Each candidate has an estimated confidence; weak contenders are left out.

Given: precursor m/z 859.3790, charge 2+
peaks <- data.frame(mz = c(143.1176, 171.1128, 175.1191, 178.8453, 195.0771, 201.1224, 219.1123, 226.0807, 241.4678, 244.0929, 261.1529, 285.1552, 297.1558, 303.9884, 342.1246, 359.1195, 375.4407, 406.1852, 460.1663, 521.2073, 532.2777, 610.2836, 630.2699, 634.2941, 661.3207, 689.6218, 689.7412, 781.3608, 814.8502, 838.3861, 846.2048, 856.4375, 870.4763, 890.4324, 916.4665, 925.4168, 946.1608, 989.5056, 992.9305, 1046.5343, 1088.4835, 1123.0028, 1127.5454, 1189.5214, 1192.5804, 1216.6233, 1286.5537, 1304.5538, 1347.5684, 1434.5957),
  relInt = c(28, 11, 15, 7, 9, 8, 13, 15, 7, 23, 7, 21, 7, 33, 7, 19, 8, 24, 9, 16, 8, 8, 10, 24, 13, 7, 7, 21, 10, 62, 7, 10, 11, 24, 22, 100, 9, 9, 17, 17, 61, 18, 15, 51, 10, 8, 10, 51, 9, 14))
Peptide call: GINEDTYSGFLDC[Carbamidomethyl]AR
Reliability: 99%
Not ruled out: none close
PTMs: carbamidomethylation on C13
Chemical formula: C72H108N20O27S
Theoretical neutral mass: 1716.7413 Da
Mass error: +1.2 ppm
Share of listed intensity explained: 61%
Cleavages seen: 12 of 14
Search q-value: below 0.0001
Identified fragments: 143.12 = a(2) | 171.11 = b(2) | 175.12 = y(1) | 226.08 = int. NE-18 | 244.09 = int. NE | 285.16 = b(3) | 359.12 = int. NED | 406.19 = y(3) | 460.17 = int. NEDT | 521.21 = y(4) | 630.27 = b(6) | 634.29 = y(5) | 781.36 = y(6) | 838.39 = y(7) | 925.42 = y(8) | 1088.48 = y(9) | 1189.52 = y(10) | 1286.55 = y(11)-18 | 1304.55 = y(11)

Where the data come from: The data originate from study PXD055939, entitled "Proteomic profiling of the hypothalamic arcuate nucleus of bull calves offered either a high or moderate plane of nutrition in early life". The sample was taken from Bos taurus. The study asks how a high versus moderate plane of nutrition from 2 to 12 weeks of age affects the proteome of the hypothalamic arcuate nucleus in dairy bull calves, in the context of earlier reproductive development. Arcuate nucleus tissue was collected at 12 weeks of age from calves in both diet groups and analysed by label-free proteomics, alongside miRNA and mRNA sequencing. Sample details: material: hypothalamic arcuate nucleus. Cleaved with trypsin. Instrument: Q Exactive HF; fragmentation: HCD.